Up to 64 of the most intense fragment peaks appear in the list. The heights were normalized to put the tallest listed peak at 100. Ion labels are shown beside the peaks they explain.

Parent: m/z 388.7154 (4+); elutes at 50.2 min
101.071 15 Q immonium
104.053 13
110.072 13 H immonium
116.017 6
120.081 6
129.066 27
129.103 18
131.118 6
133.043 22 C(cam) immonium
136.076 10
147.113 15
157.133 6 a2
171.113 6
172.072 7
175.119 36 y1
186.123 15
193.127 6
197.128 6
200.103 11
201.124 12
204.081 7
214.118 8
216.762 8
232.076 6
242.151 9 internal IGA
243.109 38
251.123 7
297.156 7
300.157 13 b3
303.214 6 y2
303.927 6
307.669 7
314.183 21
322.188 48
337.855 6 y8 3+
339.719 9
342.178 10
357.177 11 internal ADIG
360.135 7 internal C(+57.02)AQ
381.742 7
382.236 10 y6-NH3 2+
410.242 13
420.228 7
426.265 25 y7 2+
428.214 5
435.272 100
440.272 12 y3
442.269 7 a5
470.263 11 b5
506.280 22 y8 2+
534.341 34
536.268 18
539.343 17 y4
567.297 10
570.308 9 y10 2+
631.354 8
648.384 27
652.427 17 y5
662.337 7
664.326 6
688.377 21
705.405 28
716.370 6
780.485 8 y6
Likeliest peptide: LADIGAC(+57.02)AQIVHKR
P(correct): 99%
Calculated mass: 1550.8351 Da; Mass error: -1.7 ppm; Explained intensity: 31%; Cleavages seen: 11 of 13; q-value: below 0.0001; Protein: Cystathionine gamma-lyase (Cth, Q8VCN5); Precursor neutral mass: 1550.832 Da; Order not fixed by the main ion series: L1-D3
Probable co-eluting peptide: AGNVIFR/2 at m/z 388.72, with b2 129.066, b3 243.109, y2 322.188, b4 342.178, y3 435.272, y4 534.341, y5 648.384, y6 705.405

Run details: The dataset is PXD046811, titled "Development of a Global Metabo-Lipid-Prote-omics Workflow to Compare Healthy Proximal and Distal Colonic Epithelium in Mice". The material is from Mus musculus. Conditions of this sample: genotype: wild type; health: healthy. The digestion used trypsin. Instrument: Q Exactive HF-X; fragmentation: HCD.